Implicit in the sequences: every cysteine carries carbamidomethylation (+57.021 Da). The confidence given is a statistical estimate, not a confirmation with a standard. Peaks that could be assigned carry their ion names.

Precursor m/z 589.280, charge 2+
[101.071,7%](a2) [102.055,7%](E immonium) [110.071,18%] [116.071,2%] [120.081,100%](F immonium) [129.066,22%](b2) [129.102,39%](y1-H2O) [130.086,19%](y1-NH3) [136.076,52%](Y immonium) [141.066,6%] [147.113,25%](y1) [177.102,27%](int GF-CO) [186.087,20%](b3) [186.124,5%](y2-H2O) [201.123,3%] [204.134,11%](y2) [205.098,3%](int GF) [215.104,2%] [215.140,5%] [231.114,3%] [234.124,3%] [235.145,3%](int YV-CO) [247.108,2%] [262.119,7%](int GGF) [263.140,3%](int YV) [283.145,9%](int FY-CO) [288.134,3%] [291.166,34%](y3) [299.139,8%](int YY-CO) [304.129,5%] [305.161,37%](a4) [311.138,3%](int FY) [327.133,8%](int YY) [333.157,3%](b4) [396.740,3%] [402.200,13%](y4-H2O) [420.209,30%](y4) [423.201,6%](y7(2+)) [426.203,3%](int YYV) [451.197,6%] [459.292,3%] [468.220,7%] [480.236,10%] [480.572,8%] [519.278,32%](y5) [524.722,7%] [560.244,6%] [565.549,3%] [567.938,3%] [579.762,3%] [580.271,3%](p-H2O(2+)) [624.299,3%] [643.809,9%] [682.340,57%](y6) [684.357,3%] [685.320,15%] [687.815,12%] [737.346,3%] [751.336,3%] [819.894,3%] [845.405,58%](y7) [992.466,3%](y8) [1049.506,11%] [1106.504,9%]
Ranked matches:
1. AGGFYYVESGK, probability 0.99
PTMs: none
Monoisotopic mass: 1176.5451 Da
Cleavages seen: 9 of 10
Protein's organism: Homo sapiens
Neutral mass: 1176.545 Da
Residues the ladder does not order: A1-G2

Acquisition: Origin (species): Homo sapiens. Sample details: method: Q Exactive, LC-MS/MS. Fragment ions were generated by HCD.